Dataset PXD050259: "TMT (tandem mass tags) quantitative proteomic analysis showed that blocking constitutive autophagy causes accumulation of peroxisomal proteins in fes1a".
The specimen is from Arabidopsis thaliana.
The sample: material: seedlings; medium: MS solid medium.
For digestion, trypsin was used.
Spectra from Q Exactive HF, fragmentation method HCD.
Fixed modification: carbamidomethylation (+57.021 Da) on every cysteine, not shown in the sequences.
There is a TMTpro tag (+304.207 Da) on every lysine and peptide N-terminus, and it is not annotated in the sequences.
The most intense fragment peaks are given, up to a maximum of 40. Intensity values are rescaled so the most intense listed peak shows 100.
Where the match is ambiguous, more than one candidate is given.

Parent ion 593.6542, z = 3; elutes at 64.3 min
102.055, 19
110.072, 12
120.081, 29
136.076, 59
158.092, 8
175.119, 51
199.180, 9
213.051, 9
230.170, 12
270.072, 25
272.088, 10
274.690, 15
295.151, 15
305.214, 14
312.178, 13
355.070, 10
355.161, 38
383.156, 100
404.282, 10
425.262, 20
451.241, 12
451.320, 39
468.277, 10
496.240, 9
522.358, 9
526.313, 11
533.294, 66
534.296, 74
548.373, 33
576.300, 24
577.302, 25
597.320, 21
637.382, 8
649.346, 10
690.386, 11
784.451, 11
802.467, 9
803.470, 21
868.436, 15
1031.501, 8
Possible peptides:
#1 ATDGLTAEEGELIR	0.60
Identified fragments:
| m/z | ion |
|---|---|
| 102.055 | imm(E) |
| 158.092 | y1-NH3 |
| 175.119 | y1 |
| 305.214 | whole tag |
| 649.346 | b4 |